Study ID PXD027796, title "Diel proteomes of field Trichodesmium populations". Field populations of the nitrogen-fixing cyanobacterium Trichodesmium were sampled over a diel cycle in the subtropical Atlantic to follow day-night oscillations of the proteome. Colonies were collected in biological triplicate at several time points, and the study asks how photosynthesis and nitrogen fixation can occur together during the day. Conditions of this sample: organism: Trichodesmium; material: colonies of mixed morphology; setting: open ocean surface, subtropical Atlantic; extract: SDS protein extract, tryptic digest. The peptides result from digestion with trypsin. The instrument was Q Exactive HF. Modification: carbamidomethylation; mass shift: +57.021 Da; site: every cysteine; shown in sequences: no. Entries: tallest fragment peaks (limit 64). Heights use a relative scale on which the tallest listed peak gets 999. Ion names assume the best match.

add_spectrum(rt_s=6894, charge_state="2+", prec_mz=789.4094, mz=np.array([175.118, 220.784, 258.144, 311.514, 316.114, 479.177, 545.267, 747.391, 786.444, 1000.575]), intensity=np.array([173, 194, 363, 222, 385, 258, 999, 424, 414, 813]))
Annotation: y1 (175.118); y5 (545.267); y7 (786.444); y9 (1000.575); b3 (316.114); b4 (479.177)
Likeliest peptide: EGEYVTIKLPSGER
Certainty: 90%
Next best: none close
Mods: none | Chemical formula: C69H112N18O24 | Error: -3.4 ppm | Bond coverage: 6 of 13 | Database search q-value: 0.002